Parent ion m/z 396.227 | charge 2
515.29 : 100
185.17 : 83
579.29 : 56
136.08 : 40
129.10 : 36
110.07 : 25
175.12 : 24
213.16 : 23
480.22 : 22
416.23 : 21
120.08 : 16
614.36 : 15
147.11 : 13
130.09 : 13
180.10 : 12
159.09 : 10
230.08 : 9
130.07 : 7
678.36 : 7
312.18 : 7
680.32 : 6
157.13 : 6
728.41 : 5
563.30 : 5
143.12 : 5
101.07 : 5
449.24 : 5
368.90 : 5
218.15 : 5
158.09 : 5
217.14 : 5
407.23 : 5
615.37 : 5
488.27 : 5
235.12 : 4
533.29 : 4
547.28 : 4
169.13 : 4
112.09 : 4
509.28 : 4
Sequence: LVVAM[Oxidation]SR
ID confidence: 80%
Also possible: LVVTGM[Oxidation]R [20%]
The evidence is split between these peptides.
Observed mass: 790.439 Da
Peak labels (first sequence): 112.09 R-NH3 immonium, 158.09 y1-NH3, 175.12 y1, 185.17 a2, 213.16 b2, 416.23 y4-CH4SO, 515.29 y5-CH4SO, 579.29 y5, 614.36 y6-CH4SO, 678.36 y6

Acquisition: Sample source (organism): Homo sapiens. Experimental condition: strain: VCaP; material: prostate cancer cell line. Enzyme used for proteolysis: trypsin. Fragmentation: HCD; instrument: Q Exactive Plus.